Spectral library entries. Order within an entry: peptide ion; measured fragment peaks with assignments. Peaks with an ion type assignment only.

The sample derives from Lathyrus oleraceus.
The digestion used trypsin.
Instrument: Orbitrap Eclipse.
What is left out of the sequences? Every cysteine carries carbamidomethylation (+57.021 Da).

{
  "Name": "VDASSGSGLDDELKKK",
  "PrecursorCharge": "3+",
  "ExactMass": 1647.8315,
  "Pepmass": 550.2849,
  "peak_mz": [102.0548, 129.1019, 130.0859, 147.1127, 159.0762, 187.1078, 215.1029, 243.1344, 257.1973, 275.2083, 286.1404, 403.3035, 516.3859, 523.2988, 566.8151, 595.3255, 629.8370, 638.8420, 645.4307, 673.3522, 682.3577, 708.8708, 717.8763, 760.4574, 766.3842, 775.3894, 875.4837, 988.5657, 1045.5875, 1132.6198, 1189.6407, 1276.6758],
  "rel_int": [11.61, 23.38, 6.62, 13.46, 14.90, 33.28, 57.52, 11.51, 7.68, 14.70, 10.96, 10.30, 7.85, 11.16, 20.15, 40.72, 13.62, 69.48, 13.20, 15.50, 78.56, 17.90, 100.00, 20.83, 20.96, 95.85, 38.13, 14.99, 29.39, 18.20, 25.05, 14.15],
  "label": ["Imm-E", "y1-H2O", "y1-NH3", "y1", "internal AS", "a2", "b2", "internal EL", "y2-H2O", "y2", "b3", "y3", "y4", "y9(2+)", "y10(2+)", "y11(2+)", "y12-H2O(2+)", "y12(2+)", "y5", "y13-H2O(2+)", "y13(2+)", "y14-H2O(2+)", "y14(2+)", "y6", "y15-H2O(2+)", "y15(2+)", "y7", "y8", "y9", "y10", "y11", "y12"]
}
Assignment confidence: secure

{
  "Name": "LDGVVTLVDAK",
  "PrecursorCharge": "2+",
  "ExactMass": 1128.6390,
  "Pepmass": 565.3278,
  "peak_mz": [84.0805, 86.0961, 129.1019, 130.0860, 147.1127, 185.1649, 187.1442, 201.1234, 213.1599, 215.1392, 218.1502, 229.1186, 272.1244, 286.1404, 328.1878, 333.1776, 357.2141, 367.1984, 371.1941, 385.2094, 429.2357, 432.2464, 500.2694, 528.3041, 545.3310, 567.3163, 585.3260, 646.3792, 727.4366, 745.4473, 844.5141, 901.5365, 998.5485, 1016.5641],
  "rel_int": [3.08, 22.67, 17.35, 3.06, 5.33, 13.12, 3.97, 26.73, 6.01, 5.38, 16.93, 28.98, 9.91, 44.90, 4.13, 21.29, 31.42, 4.11, 5.91, 12.06, 4.99, 16.24, 4.24, 4.74, 16.17, 4.55, 2.99, 57.13, 4.53, 100.00, 6.24, 48.39, 3.16, 28.42],
  "label": ["Imm-K-NH3", "Imm-L/I", "y1-H2O", "y1-NH3", "y1", "internal LV-CO", "internal TL-CO", "a2", "internal LV", "internal TL", "y2", "b2", "internal DGV", "b3", "internal LVD", "y3", "a4", "b4-H2O", "internal DGVV", "b4", "internal TLVD", "y4", "y10-NH3(2+)", "y5-NH3", "y5", "b6-H2O", "b6", "y6", "y7-H2O", "y7", "y8", "y9", "y10-H2O", "y10"]
}
Assignment confidence: secure

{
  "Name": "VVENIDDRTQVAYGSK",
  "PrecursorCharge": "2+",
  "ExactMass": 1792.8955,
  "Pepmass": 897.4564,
  "peak_mz": [129.1015, 130.0857, 136.0750, 147.1123, 171.1485, 199.1437, 216.1344, 234.1445, 244.0928, 291.1660, 328.1865, 343.1627, 442.2295, 454.2296, 505.2749, 525.2673, 555.3155, 562.7893, 585.7909, 624.3385, 635.3232, 670.3471, 670.8494, 725.3535, 733.8669, 789.3823, 798.3877, 847.9216, 888.4489, 941.4689, 1009.5430, 1042.5089, 1124.5668, 1170.5784, 1221.5917, 1222.5674, 1239.5978, 1241.6503, 1269.6476, 1312.6904, 1340.6823, 1352.6863, 1449.6881, 1466.7256, 1475.7457, 1503.7462, 1560.7520, 1595.7739],
  "rel_int": [27.83, 18.99, 19.81, 25.93, 66.26, 34.06, 9.38, 48.19, 9.09, 91.70, 18.08, 13.01, 20.04, 97.31, 12.17, 76.86, 12.41, 19.75, 18.32, 22.27, 20.53, 9.74, 13.92, 9.69, 57.18, 10.41, 96.39, 46.58, 68.95, 10.92, 41.24, 10.64, 43.90, 42.94, 11.27, 12.02, 52.98, 51.27, 60.11, 30.74, 100.00, 13.39, 10.55, 19.74, 23.02, 54.64, 23.94, 20.58],
  "label": ["y1-H2O", "y1-NH3", "Imm-Y", "y1", "a2", "b2", "y2-H2O", "y2", "internal EN", "y3", "b3", "internal VEN", "b4", "y4", "y9(2+)", "y5", "b5", "y10(2+)", "b10(2+)", "y6", "b11(2+)", "b6", "b12(2+)", "y13-NH3(2+)", "y13(2+)", "y14-H2O(2+)", "y14(2+)", "y15(2+)", "prec-H2O(2+)", "b8", "y9", "b9", "y10", "b10", "y11-H2O", "y11-NH3", "y11", "a11", "b11", "a12", "b12", "y12", "y13-NH3", "y13", "a13", "b13", "b14", "y14"]
}
Assignment confidence: secure

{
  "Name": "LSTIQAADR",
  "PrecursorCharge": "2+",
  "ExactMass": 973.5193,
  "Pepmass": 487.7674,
  "peak_mz": [84.0438, 86.0959, 101.0707, 158.0916, 171.0753, 173.1280, 175.1185, 183.1127, 187.1436, 189.0858, 197.1279, 200.1023, 201.1228, 215.1389, 242.1491, 271.6378, 272.1293, 273.1185, 280.6427, 284.1602, 290.1459, 302.1702, 325.1870, 337.1845, 343.1978, 361.1825, 378.7033, 397.2447, 415.1939, 432.2197, 542.2685, 543.2523, 560.2785, 673.3618, 757.3866, 774.4092, 843.4282, 844.4167, 861.4406],
  "rel_int": [10.35, 45.80, 2.31, 2.62, 2.24, 16.96, 26.20, 5.75, 26.64, 1.26, 7.17, 1.70, 11.02, 4.64, 4.75, 7.75, 1.45, 3.18, 3.07, 34.62, 3.85, 3.36, 1.95, 4.87, 1.92, 12.70, 7.07, 1.85, 2.14, 50.49, 11.98, 21.17, 100.00, 42.68, 1.76, 46.34, 3.88, 1.53, 42.46],
  "label": ["Imm-Q-NH3", "Imm-L/I", "Imm-Q", "y1-NH3", "internal ST-H2O", "a2", "y1", "b2-H2O", "internal TI-CO", "internal ST", "internal TI-H2O", "internal QA", "b2", "internal TI", "internal IQ", "y5-H2O(2+)", "y5-NH3(2+)", "y2-NH3", "y5(2+)", "b3-H2O", "y2", "b3", "internal TIQ-H2O", "y6(2+)", "internal TIQ", "y3", "y7-H2O(2+)", "b4-H2O", "y4-NH3", "y4", "y5-H2O", "y5-NH3", "y5", "y6", "y7-NH3", "y7", "y8-H2O", "y8-NH3", "y8"]
}
Assignment confidence: secure

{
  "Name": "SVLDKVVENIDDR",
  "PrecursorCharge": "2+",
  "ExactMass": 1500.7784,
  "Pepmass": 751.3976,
  "peak_mz": [159.1125, 175.1188, 187.1078, 244.1301, 290.1466, 344.1480, 357.2137, 405.1733, 415.2189, 456.2838, 543.3150, 544.2932, 601.8058, 624.3710, 632.3027, 642.3829, 658.3491, 741.4464, 761.3444, 860.4146, 959.4816, 1087.5771, 1202.6111, 1315.6907],
  "rel_int": [35.86, 26.32, 23.43, 12.90, 35.42, 6.48, 8.62, 6.41, 11.22, 9.22, 8.10, 23.58, 18.27, 10.02, 21.45, 31.01, 29.98, 8.05, 34.18, 100.00, 80.42, 23.80, 29.10, 12.38],
  "label": ["a2", "y1", "b2", "internal DK", "y2", "internal IDD", "internal LDK", "y3", "b4", "internal VLDK", "b5", "y9(2+)", "y10(2+)", "b6-H2O", "y5", "b6", "y11(2+)", "b7", "y6", "y7", "y8", "y9", "y10", "y11"]
}
Assignment confidence: secure

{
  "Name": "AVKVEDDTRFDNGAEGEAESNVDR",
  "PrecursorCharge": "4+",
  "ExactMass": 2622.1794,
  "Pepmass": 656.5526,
  "peak_mz": [143.1178, 159.0762, 173.0921, 175.1189, 187.0714, 201.0869, 258.1083, 290.1463, 299.2079, 386.6830, 389.2148, 398.2765, 486.2315, 503.2574, 573.2637, 590.2892, 638.8091, 642.3430, 695.8339, 701.3212, 715.8345, 719.3316, 724.3437, 751.3514, 757.3700, 759.8612, 772.3597, 773.3491, 790.3683, 815.8749, 824.3818, 844.3859, 852.8940, 908.9097, 917.4152, 919.4099, 952.9327, 953.4339, 958.4194, 976.4290, 1105.4681],
  "rel_int": [11.39, 5.32, 8.57, 25.27, 15.76, 12.39, 4.97, 18.29, 4.87, 5.38, 14.09, 14.29, 5.87, 25.32, 5.56, 100.00, 8.89, 5.39, 6.12, 17.16, 7.79, 74.41, 35.23, 10.69, 6.17, 31.74, 5.13, 6.00, 71.83, 4.57, 21.66, 6.56, 25.00, 5.67, 24.72, 11.43, 5.09, 7.11, 5.80, 22.90, 7.75],
  "label": ["a2", "internal EG-CO", "internal AE-CO", "y1", "internal EG", "internal AE", "internal GAE", "y2", "b3", "y7-H2O(2+)", "y3", "b4", "y4-NH3", "y4", "y5-NH3", "y5", "b11(2+)", "b6", "b12(2+)", "y6-H2O", "b13-NH3(2+)", "y6", "b13(2+)", "b14-NH3(2+)", "b7", "b14(2+)", "y7-H2O", "y7-NH3", "y7", "b15-NH3(2+)", "b15(2+)", "b16-NH3(2+)", "b16(2+)", "b17-NH3(2+)", "b17(2+)", "y8", "b18(2+)", "b18(2+) 13C", "y9-H2O", "y9", "y10"]
}
Assignment confidence: secure